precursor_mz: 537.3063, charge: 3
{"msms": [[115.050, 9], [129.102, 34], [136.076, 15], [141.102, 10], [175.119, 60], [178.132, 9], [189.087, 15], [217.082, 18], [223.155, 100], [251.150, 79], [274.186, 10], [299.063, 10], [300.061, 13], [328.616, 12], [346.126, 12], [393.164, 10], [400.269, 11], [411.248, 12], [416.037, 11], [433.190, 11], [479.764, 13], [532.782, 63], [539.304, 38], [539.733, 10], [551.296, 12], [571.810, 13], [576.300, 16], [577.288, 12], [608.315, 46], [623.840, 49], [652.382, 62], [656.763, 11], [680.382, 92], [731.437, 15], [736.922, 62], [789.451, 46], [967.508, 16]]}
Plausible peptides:
- HLISQK[+114.0429]HLQHVR [0.99]
Monoisotopic mass: 1608.8961 Da
Precursor mass error: +0.6 ppm
Intensity explained: 61%
Cleavages seen: 9 of 11
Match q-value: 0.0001
Species: Mus musculus
Neutral mass: 1608.897 Da
Residues the ladder does not order: S4-K6
Ion assignments:
  175.119 y_1+
  274.186 y_2+
  411.248 y_3+
  539.304 y_4+
  652.382 y_5+
  789.451 y_6+
  623.840 y_9++
  680.382 y_10++
  736.922 y_11++
  251.150 b_2+
  479.764 b_7++
  571.810 y_8-NH3++
  223.155 a_2+

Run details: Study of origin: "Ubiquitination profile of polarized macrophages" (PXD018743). The biological source of the sample is Mus musculus. Experimental condition: material: macrophages; treatment: vehicle (PBS); extract: K-ε-GG ubiquitin remnant peptide enrichment. Digest: trypsin. Spectra were acquired by HCD fragmentation; the instrument was Q Exactive.